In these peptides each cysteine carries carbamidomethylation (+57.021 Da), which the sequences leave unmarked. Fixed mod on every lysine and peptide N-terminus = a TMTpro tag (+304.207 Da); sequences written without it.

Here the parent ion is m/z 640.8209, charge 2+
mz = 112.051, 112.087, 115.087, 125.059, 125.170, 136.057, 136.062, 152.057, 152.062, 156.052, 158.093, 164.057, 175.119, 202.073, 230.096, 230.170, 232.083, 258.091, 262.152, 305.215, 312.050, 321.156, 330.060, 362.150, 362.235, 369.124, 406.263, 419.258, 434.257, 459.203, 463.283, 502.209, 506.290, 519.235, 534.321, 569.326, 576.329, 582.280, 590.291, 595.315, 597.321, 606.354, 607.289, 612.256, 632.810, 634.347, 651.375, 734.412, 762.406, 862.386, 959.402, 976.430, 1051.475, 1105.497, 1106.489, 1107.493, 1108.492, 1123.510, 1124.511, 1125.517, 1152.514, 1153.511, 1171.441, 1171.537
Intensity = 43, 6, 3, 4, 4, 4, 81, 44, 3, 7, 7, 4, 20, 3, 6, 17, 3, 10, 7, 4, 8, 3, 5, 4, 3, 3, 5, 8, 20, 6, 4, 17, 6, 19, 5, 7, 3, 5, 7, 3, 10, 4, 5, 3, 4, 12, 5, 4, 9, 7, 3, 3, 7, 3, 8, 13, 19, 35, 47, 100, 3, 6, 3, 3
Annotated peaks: {"y1 +R": 175.119, "y2 +S": 262.152, "y4 +PC": 519.235, "y7 +SQQ": 862.386, "b1 +N": 419.258, "b2 +S": 506.290, "b3 +Q": 634.347, "b4 +Q": 762.406, "y1-NH3": 158.093, "y4-NH3": 502.209, "a3": 606.354, "a4": 734.412, "imm(R-NH3)": 112.087, "intact tag": 305.215}
Proposed peptide: NSQQPCSR
P(correct): 99%
Error: +0.7 ppm
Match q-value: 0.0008
From protein: Polyphosphoinositide phosphatase (FIG4, Q92562)
Residues: 834-841
Observed mass: 1279.627 Da
Order taken from the database: P5-C6

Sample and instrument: Sample: Homo sapiens. The protease used was trypsin. Measured on Orbitrap Exploris 480 (HCD).